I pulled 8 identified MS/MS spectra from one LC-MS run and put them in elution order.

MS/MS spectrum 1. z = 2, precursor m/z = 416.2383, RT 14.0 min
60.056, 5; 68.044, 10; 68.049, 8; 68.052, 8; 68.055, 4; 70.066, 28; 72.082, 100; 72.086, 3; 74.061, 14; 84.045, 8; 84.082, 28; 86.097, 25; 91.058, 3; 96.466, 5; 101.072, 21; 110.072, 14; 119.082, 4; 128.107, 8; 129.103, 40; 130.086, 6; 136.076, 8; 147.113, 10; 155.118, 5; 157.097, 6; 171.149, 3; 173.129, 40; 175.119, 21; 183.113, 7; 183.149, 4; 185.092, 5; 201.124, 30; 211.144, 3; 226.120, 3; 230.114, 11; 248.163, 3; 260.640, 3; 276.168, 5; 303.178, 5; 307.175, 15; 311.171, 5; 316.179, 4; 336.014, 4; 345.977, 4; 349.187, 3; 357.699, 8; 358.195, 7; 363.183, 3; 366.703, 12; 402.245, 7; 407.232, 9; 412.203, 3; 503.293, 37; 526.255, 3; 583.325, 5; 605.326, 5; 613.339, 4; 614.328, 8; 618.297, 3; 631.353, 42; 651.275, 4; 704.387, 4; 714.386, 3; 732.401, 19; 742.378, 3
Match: VTQTVQR
Probability: 99%
Alternatives: none
Fragment matches: V immonium = 72.082, y5 = 631.353, a2 = 173.129, y4 = 503.293, b2 = 201.124, Q immonium = 101.072, y1 = 175.119, y6 = 732.401, y5-H2O(2+) = 307.175, T immonium = 74.061, y6(2+) = 366.703, TQ internal = 230.114, parent-H2O(2+) = 407.232, y5-NH3 = 614.328, y6-H2O(2+) = 357.699, Q-NH3 immonium = 84.045, y3 = 402.245, b2-H2O = 183.113, y2 = 303.178, b3-H2O = 311.171, y5-H2O = 613.339, y5(2+) = 316.179, y6-H2O = 714.386

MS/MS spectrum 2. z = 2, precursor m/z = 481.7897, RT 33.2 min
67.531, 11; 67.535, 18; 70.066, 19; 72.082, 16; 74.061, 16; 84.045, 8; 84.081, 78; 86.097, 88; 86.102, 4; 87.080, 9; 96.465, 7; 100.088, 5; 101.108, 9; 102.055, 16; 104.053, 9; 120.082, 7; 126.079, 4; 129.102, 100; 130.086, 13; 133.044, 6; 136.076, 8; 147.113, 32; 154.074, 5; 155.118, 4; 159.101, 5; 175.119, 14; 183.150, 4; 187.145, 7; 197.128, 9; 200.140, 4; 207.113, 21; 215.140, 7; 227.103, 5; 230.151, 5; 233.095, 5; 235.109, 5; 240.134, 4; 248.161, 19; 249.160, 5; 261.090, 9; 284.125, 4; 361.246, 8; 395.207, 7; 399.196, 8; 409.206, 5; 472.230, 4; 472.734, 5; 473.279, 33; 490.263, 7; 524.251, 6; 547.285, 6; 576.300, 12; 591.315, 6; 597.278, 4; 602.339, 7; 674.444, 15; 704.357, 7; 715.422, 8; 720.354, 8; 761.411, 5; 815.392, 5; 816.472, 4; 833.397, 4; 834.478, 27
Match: KC(+57.02)SIILTK
Probability: 98%
Alternatives: none
Fragment matches: y1-H2O = 129.102, L/I immonium = 86.097, K-NH3 immonium = 84.081, parent-NH3(2+) = 473.279, y1 = 147.113, y7 = 834.478, y2 = 248.161, T immonium = 74.061, y6 = 674.444, y1-NH3 = 130.086, a1 = 101.108, b6 = 715.422, y3 = 361.246, b5 = 602.339, C(cam) immonium = 133.044, y2-H2O = 230.151, b7 = 816.472, b4-NH3 = 472.230

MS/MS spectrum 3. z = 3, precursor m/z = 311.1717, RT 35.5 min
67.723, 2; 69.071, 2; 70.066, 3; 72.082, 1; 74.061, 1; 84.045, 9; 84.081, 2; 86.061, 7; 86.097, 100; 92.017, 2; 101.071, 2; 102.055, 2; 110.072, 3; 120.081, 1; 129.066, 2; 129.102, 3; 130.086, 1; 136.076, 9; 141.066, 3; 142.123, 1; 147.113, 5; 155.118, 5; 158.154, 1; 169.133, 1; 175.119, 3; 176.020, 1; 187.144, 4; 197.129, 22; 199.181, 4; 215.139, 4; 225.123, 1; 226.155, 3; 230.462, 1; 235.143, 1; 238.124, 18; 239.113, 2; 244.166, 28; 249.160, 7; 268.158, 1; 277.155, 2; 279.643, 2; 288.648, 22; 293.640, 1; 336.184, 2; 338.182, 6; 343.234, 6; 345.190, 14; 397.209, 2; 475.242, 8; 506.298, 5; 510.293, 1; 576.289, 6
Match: ELLTHYR
Probability: 99%
Alternatives: none
Fragment matches: L/I immonium = 86.097, y4(2+) = 288.648, y3(2+) = 238.124, y5(2+) = 345.190, Y immonium = 136.076, E-H2O immonium = 84.045, y3 = 475.242, y2 = 338.182, y4 = 576.289, a2 = 215.139, H immonium = 110.072, y1 = 175.119, y4-H2O(2+) = 279.643, y5-H2O(2+) = 336.184, a1 = 102.055, TH internal = 239.113, y6(3+) = 268.158, b2-H2O = 225.123, y5(3+) = 230.462, T immonium = 74.061

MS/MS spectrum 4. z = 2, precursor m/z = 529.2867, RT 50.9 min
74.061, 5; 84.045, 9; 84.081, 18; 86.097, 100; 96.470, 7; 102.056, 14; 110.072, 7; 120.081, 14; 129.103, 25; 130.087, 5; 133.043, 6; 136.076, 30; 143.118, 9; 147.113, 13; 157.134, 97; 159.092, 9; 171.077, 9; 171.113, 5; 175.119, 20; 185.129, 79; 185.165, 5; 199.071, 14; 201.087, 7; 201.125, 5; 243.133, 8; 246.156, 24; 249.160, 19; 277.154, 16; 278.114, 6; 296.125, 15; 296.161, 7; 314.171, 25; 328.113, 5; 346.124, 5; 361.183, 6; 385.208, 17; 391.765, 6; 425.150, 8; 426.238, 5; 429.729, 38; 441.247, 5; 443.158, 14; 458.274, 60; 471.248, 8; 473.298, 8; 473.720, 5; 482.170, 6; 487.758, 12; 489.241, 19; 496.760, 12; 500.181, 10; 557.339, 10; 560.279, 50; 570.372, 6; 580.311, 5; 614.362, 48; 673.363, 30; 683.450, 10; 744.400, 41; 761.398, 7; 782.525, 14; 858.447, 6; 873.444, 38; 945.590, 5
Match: ALEALAQDAR
Probability: 99%
Alternatives: none
Fragment matches: L/I immonium = 86.097, a2 = 157.134, b2 = 185.129, y5 = 560.279, y7 = 744.400, y8 = 873.444, y6 = 673.363, b3 = 314.171, y2 = 246.156, y1 = 175.119, y4 = 489.241, b4 = 385.208, E immonium = 102.056, E-H2O immonium = 84.045, LE internal = 243.133, EA internal = 201.087, b3-H2O = 296.161, y3 = 361.183

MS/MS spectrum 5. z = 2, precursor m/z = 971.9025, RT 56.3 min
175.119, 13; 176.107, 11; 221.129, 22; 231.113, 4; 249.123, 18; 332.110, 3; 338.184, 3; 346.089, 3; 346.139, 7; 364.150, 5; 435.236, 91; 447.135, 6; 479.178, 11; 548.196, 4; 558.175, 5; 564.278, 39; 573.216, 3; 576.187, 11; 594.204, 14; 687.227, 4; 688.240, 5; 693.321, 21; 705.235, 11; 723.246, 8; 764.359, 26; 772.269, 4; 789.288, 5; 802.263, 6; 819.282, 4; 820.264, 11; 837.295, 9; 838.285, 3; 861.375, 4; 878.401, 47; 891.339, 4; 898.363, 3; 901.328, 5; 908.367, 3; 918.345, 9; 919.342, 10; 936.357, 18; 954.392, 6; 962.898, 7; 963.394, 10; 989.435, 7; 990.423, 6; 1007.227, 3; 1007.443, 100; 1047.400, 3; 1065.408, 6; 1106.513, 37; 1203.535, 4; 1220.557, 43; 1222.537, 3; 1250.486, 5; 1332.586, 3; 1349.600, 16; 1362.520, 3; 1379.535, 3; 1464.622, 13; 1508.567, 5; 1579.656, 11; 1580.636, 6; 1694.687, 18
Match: FTDDDENVENAEEPYR
Probability: 99%
Alternatives: none
Fragment matches: y8 = 1007.443, y3 = 435.236, y7 = 878.401, y10 = 1220.557, y4 = 564.278, y9 = 1106.513, y6 = 764.359, a2 = 221.129, y5 = 693.321, b2 = 249.123, y14 = 1694.687, b8 = 936.357, y11 = 1349.600, b5 = 594.204, y1 = 175.119, y12 = 1464.622, b4 = 479.178, y13 = 1579.656, b6-H2O = 705.235, b7-NH3 = 820.264, b8-H2O 13C = 919.342, parent-NH3(2+) = 963.394, b8-H2O = 918.345, b7 = 837.295, b6 = 723.246, parent-H2O(2+) = 962.898, y8-H2O = 989.435, b3-H2O = 346.139, TDDD internal = 447.135, y8-NH3 = 990.423, b9 = 1065.408, b3 = 364.150, b13 = 1508.567, b11 = 1250.486, b2-H2O = 231.113, y10-NH3 = 1203.535, b7-H2O = 819.282, y7-NH3 = 861.375, TDD internal = 332.110, y2 = 338.184, y15(2+) = 898.363, a8 = 908.367, b9-H2O = 1047.400, DDD internal = 346.089, b12 = 1379.535

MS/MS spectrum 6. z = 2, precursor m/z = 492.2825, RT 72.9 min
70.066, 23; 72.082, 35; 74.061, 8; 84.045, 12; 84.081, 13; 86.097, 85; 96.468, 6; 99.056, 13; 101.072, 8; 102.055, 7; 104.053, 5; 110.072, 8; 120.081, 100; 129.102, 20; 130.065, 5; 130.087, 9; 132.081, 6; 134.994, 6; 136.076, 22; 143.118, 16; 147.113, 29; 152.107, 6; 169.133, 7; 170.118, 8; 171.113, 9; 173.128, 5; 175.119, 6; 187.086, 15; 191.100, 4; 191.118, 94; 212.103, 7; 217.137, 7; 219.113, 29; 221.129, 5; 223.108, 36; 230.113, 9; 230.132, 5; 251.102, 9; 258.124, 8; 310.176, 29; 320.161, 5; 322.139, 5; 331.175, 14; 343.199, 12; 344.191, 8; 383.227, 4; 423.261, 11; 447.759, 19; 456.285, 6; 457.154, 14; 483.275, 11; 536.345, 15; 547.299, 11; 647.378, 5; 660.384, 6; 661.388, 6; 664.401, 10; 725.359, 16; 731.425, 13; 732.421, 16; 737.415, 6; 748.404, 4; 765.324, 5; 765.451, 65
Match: AFTQLLYK
Probability: 99%
Alternatives: none
Fragment matches: F immonium = 120.081, a2 = 191.118, L/I immonium = 86.097, y6 = 765.451, b2 = 219.113, y2 = 310.176, y1 = 147.113, Y immonium = 136.076, y1-H2O = 129.102, y7-H2O(2+) = 447.759, y4 = 536.345, K-NH3 immonium = 84.081, TQL internal = 343.199, Q-NH3 immonium = 84.045, y3 = 423.261, parent-H2O(2+) = 483.275, y5 = 664.401, y1-NH3 = 130.087, TQ internal = 230.113, T immonium = 74.061, Q immonium = 101.072, TQ-H2O internal = 212.103, TQLL internal = 456.285, y5-NH3 = 647.378, b3 = 320.161, y6(2+) = 383.227

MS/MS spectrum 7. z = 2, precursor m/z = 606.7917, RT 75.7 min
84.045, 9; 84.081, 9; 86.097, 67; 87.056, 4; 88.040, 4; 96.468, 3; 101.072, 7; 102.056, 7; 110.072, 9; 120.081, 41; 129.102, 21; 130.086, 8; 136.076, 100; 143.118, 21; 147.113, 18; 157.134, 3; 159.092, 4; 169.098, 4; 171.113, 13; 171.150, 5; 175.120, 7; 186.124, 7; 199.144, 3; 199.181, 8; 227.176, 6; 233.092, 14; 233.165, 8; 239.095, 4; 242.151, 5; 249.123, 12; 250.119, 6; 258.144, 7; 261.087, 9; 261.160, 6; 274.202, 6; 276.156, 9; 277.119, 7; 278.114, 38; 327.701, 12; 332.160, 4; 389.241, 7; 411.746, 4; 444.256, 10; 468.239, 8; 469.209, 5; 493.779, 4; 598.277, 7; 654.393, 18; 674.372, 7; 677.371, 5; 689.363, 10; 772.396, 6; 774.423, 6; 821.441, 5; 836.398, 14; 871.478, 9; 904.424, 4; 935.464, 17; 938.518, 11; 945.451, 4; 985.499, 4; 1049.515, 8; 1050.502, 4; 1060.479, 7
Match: YNVM(+15.99)NWLEK
Probability: 99%
Alternatives: none
Fragment matches: Y immonium = 136.076, L/I immonium = 86.097, b2 = 278.114, y1-H2O = 129.102, y1 = 147.113, y7 = 935.464, y6 = 836.398, y5 = 689.363, y2 = 276.156, b2-NH3 = 261.087, K-NH3 immonium = 84.081, E-H2O immonium = 84.045, y1-NH3 = 130.086, y8 = 1049.515, y7(2+) = 468.239, E immonium = 102.056, parent-NH3(2+) = 598.277, y2-H2O = 258.144, y3 = 389.241, a2 = 250.119, y6-CH4SO = 772.396, W immonium = 159.092, N immonium = 87.056

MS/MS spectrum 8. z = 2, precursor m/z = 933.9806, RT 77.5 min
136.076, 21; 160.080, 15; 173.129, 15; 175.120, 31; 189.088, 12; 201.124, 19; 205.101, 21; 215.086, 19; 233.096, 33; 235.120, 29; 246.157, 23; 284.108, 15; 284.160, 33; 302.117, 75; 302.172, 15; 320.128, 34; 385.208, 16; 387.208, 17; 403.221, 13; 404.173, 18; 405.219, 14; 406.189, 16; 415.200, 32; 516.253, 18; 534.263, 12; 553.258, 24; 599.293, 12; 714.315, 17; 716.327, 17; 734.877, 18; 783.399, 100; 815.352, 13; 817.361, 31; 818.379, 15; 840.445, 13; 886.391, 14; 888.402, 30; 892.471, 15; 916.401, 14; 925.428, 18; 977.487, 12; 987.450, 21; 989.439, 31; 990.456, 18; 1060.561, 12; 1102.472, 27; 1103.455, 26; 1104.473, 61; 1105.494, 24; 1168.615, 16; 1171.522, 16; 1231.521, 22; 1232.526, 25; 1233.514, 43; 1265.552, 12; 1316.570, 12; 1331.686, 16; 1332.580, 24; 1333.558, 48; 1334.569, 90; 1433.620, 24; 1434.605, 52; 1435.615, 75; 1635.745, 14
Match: STIPHYYLSSEITIDK
Probability: 90%
Alternatives: none
Fragment matches: y13(2+) = 783.399, b3-H2O = 284.160, Y immonium = 136.076, y12(2+) = 734.877, y11 = 1331.686, y10 = 1168.615, b3 = 302.172, y8 = 892.471, b2 = 189.088

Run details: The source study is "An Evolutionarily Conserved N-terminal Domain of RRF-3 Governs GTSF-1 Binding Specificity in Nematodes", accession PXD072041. The study's record names Caenorhabditis briggsae and Pristionchus pacificus. Cleaved with trypsin. The peptide ions were fragmented by HCD; the mass spectrometer was Q Exactive Plus.